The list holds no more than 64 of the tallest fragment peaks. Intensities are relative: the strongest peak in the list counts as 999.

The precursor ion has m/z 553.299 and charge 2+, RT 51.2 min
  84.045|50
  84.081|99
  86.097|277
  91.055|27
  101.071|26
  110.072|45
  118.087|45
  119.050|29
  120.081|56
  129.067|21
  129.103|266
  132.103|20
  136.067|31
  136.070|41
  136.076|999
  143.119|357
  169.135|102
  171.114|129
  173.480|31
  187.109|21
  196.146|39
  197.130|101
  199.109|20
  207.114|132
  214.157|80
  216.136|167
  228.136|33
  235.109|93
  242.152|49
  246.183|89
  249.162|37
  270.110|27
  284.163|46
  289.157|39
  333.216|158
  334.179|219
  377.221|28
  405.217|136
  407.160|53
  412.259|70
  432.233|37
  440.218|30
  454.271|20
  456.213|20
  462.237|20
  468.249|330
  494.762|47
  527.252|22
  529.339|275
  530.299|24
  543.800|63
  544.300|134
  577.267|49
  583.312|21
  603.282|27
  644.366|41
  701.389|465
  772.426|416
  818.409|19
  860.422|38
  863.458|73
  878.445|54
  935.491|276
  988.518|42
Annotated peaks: 84.081 -> immonium K-17 | 86.097 -> immonium L/I | 101.071 -> int AG-28 | 118.087 -> y1 | 129.067 -> int AG | 136.076 -> immonium Y | 143.119 -> a2 | 169.135 -> int PV-28 | 171.114 -> b2 | 187.109 -> int VS | 197.130 -> int PV | 207.114 -> int YA-28 | 216.136 -> int SK | 235.109 -> int YA | 246.183 -> y2 | 270.110 -> int GDP | 284.163 -> int PVS | 333.216 -> y3 | 334.179 -> b3 | 377.221 -> a4 | 405.217 -> b4 | 407.160 -> int YAGD | 412.259 -> int PVSK | 462.237 -> b5 | 468.249 -> y9^2 | 494.762 -> b10^2 | 529.339 -> y5 | 544.300 -> precursor-18^2 | 577.267 -> b6 | 644.366 -> y6 | 701.389 -> y7 | 772.426 -> y8 | 860.422 -> b9 | 935.491 -> y9 | 988.518 -> b10
Candidate: GLYAGDPVSKV (prob. 0.99)
Mods: none
Matched intensity: 81%
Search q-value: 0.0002
Protein: RNA pseudouridylate synthase domain-containing protein 1 (RPUSD1, Q9UJJ7)
Protein's organism: Homo sapiens
Observed mass: 1104.583 Da
Residues whose order the peaks leave open: G1-L2, P7-V8

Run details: The sample originates from Homo sapiens. Sample conditions: run type: fraction series; strain: SK-N-MC expressing HLA-A*02:01; material: cells; health: Ewing sarcoma; treatment: interferon gamma; dose: 100 IU/mL; time: 24 h; extract: HLA class I peptides (bb7.2 immunoprecipitation); fraction: 6. No protease was used to prepare these peptides. Instrument: Orbitrap Fusion, HCD.